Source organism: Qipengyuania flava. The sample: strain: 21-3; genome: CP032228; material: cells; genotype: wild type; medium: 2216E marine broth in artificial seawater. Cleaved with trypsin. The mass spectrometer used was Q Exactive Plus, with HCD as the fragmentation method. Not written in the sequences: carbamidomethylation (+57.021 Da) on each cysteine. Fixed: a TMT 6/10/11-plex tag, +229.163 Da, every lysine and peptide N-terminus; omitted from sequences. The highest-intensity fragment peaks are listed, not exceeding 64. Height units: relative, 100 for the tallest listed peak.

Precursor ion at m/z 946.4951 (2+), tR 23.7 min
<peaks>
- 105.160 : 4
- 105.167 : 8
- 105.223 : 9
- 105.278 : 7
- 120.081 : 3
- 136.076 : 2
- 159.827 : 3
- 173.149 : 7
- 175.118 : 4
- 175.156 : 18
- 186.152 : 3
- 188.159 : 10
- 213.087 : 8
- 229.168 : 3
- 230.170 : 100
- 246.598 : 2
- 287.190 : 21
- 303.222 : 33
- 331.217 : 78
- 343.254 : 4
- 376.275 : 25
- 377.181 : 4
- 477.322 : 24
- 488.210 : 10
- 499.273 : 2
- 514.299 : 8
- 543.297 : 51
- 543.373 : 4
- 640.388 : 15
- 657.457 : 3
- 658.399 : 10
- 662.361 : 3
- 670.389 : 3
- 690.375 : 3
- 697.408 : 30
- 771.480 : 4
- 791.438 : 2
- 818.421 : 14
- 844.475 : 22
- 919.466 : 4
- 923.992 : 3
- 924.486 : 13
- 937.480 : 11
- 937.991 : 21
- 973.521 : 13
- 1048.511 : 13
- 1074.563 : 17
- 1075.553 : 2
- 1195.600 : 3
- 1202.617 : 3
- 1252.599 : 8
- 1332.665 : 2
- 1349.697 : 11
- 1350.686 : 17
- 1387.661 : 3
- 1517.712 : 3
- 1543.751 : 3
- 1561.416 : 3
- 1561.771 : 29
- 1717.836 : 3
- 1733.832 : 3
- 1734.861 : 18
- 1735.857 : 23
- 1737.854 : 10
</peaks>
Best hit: TPDFQTEFGYTK [firm]
Calculated monoisotopic mass: 1890.9769 Da; Error: -0.7 ppm; Explained intensity: 69%; Backbone bonds with an ion: 10 of 11; Source protein: Peptidase M14 domain-containing protein (D0Y83_05420, A0A5P6NA03); Residues: 300-311; Species: Qipengyuania flava; Measured neutral mass: 1890.976 Da; Residues the ladder does not order: P2-D3
Ion assignments:
<peaks>
- 105.160 : 4 ?
- 105.167 : 8 ?
- 105.223 : 9 ?
- 105.278 : 7 ?
- 120.081 : 3 immonium F
- 136.076 : 2 immonium Y
- 159.827 : 3 ?
- 173.149 : 7 ?
- 175.118 : 4 ?
- 175.156 : 18 ?
- 186.152 : 3 ?
- 188.159 : 10 ?
- 213.087 : 8 PD internal
- 229.168 : 3 ?
- 230.170 : 100 cleaved tag
- 246.598 : 2 ?
- 287.190 : 21 ?
- 303.222 : 33 a1
- 331.217 : 78 b1
- 343.254 : 4 ?
- 376.275 : 25 y1
- 377.181 : 4 FQT internal
- 477.322 : 24 y2
- 488.210 : 10 PDFQ internal
- 499.273 : 2 ?
- 514.299 : 8 ?
- 543.297 : 51 b3
- 543.373 : 4 ?
- 640.388 : 15 y3
- 657.457 : 3 ?
- 658.399 : 10 ?
- 662.361 : 3 ?
- 670.389 : 3 ?
- 690.375 : 3 ?
- 697.408 : 30 y4
- 771.480 : 4 ?
- 791.438 : 2 ?
- 818.421 : 14 b5
- 844.475 : 22 y5
- 919.466 : 4 b6
- 923.992 : 3 ?
- 924.486 : 13 ?
- 937.480 : 11 prec-H2O(2+)
- 937.991 : 21 prec-NH3(2+)
- 973.521 : 13 y6
- 1048.511 : 13 b7
- 1074.563 : 17 y7
- 1075.553 : 2 ?
- 1195.600 : 3 ?
- 1202.617 : 3 y8
- 1252.599 : 8 b9
- 1332.665 : 2 y9-NH3
- 1349.697 : 11 y9
- 1350.686 : 17 ?
- 1387.661 : 3 ?
- 1517.712 : 3 ?
- 1543.751 : 3 y11-H2O
- 1561.416 : 3 ?
- 1561.771 : 29 y11
- 1717.836 : 3 ?
- 1733.832 : 3 ?
- 1734.861 : 18 ?
- 1735.857 : 23 ?
- 1737.854 : 10 ?
</peaks>